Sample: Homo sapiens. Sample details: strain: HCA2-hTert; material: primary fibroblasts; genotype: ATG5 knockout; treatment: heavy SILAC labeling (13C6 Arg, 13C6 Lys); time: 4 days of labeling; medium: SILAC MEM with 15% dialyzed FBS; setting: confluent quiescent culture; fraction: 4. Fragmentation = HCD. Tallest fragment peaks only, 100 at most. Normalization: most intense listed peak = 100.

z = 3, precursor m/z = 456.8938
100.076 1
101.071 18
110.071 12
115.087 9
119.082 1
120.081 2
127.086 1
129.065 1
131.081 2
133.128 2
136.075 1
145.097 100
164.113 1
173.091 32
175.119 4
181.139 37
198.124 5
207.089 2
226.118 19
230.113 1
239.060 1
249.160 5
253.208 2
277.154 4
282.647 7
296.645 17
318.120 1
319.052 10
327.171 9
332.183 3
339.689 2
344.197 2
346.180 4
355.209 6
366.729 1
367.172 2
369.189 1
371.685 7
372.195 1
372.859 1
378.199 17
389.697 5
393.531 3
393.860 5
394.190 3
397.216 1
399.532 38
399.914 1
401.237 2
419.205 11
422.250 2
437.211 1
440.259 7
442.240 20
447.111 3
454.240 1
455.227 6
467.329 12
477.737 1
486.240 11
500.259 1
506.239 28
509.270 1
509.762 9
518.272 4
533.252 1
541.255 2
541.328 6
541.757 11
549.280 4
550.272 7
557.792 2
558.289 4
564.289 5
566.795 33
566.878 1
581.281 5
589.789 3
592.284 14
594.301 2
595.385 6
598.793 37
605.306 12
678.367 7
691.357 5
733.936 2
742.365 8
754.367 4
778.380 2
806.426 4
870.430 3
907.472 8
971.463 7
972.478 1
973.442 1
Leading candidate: TAPQTQHVSPM(ox)R
Est. probability: 99%
Modifications: oxidation on M11
Elemental formula: C56H93N19O19S
Intensity explained: 65%
Species: Homo sapiens
Order taken from the database: T1-A2, P10-M11
Peak annotations: immonium Q 101.071, immonium H 110.071, a2+ 145.097, b2+ 173.091, y1+ 175.119, int(PQ-CO) 198.124, int(PQ) 226.118, int(QT) 230.113, y6-CH4SO++ 339.689, y3-CH4SO+ 355.209, int(TQH) 367.172, y6++ 371.685, y10+++ 399.532, y3+ 419.205, y4-CH4SO+ 442.240, y8-CH4SO++ 454.240, int(PQTQ) 455.227, y8++ 486.240, y4+ 506.239, y9-CH4SO++ 518.272, y9-NH3++ 541.757, y9++ 550.272, y10-CH4SO++ 566.795, y10-H2O++ 589.789, int(PQTQH) 592.284, y10++ 598.793, y5+ 605.306, y6-CH4SO+ 678.367, y6+ 742.365, y7-CH4SO+ 806.426, y7+ 870.430, y8-CH4SO+ 907.472, y8+ 971.463